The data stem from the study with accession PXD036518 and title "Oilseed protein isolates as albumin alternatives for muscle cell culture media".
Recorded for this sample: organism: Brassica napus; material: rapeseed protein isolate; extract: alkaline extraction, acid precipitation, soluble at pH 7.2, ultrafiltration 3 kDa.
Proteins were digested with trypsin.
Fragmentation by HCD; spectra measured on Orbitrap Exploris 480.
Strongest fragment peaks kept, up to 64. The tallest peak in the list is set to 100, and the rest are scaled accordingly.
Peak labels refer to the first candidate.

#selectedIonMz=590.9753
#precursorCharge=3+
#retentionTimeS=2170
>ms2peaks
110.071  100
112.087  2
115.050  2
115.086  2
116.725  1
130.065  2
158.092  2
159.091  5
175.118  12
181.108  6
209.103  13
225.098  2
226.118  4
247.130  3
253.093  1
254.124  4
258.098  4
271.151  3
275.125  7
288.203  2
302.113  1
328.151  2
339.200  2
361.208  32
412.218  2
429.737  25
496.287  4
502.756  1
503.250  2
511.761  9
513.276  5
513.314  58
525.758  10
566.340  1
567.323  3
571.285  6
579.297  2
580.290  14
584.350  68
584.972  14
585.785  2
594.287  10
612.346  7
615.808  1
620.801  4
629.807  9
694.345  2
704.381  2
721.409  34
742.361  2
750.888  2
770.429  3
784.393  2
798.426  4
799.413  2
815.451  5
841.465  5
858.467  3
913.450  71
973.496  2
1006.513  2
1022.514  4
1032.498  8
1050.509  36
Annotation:
- 175.12: y1
- 288.20: y2
- 513.31: y4
- 584.35: y5
- 721.41: y6
- 361.21: y6^2+
- 858.47: y7
- 429.74: y7^2+
- 973.50: y8
- 580.29: y9^2+
- 694.35: y11^2+
- 750.89: y12^2+
- 115.05: b2
- 271.15: b3
- 513.28: b5
- 612.35: b6
- 798.43: b7
- 913.45: b8
- 1050.51: b9
- 525.76: b9^2+
- 594.29: b10^2+
- 629.81: b11^2+
- 742.36: b13^2+
- 158.09: y1-NH3
- 496.29: y4-NH3
- 567.32: y5-NH3
- 704.38: y6-NH3
- 571.29: y9-H2O^2+
- 254.12: b3-NH3
- 1032.50: b9-H2O
- 620.80: b11-H2O^2+
- 770.43: a7
- 1022.51: a9
- 584.97: parent-H2O^3+
- 181.11: internal HA-CO
- 209.10: internal HA
- 225.10: internal DH-CO
- 226.12: internal PQ
- 247.13: internal HH-CO
- 253.09: internal DH
- 275.13: internal HH
- 302.11: internal WD
- 339.20: internal PQL
- 110.07: immonium H
- 112.09: immonium R-NH3
- 159.09: immonium W
Possible sequences:
#1 GGRIEVWDHHAPQLR, probability 99%
Modified residues: none | Molecular formula: C78H119N27O21 | Explained intensity: 93% | Bond coverage: 12 of 14 | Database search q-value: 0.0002 | Residues whose order the peaks leave open: P12-Q13